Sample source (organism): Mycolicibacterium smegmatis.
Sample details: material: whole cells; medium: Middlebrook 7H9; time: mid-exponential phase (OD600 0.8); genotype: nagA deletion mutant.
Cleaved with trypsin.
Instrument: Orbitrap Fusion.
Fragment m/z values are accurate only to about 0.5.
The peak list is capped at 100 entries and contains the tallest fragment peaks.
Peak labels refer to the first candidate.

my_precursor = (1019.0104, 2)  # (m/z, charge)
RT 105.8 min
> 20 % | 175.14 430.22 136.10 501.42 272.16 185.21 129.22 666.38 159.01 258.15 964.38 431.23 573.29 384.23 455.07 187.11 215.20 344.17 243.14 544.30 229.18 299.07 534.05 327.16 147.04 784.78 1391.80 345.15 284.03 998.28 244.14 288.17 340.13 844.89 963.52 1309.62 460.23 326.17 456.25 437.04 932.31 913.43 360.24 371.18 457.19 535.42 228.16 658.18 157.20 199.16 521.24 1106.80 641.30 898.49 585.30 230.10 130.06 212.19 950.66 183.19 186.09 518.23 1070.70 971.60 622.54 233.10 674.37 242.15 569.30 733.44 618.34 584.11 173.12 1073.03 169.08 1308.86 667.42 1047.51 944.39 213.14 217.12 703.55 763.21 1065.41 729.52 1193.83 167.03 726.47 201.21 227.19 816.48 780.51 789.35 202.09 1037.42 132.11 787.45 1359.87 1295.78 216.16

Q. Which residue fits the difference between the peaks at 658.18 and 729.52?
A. The interval measures 71.34 and matches alanine (A), residue mass 71.04.

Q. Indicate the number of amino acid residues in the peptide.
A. The peptide has 21 residues.

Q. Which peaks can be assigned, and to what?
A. 147.04 is y1 +K | 430.22 is y4 +GLL | 501.42 is y5 +A | 816.48 is y8 +TTL | 963.52 is y9 +F | 1193.83 is y11 +ET | 1308.86 is y12 +D | 243.14 is b3 +GGQ | 344.17 is b4 +T | 658.18 is b8 | 729.52 is b9 +A | 326.17 is b4-H2O | 569.30 is b7-H2O | 215.20 is a3

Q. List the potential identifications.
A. GGQTGADAADETFTTLAGLLK
Estimated confidence: 99%
Alternative assignments: none found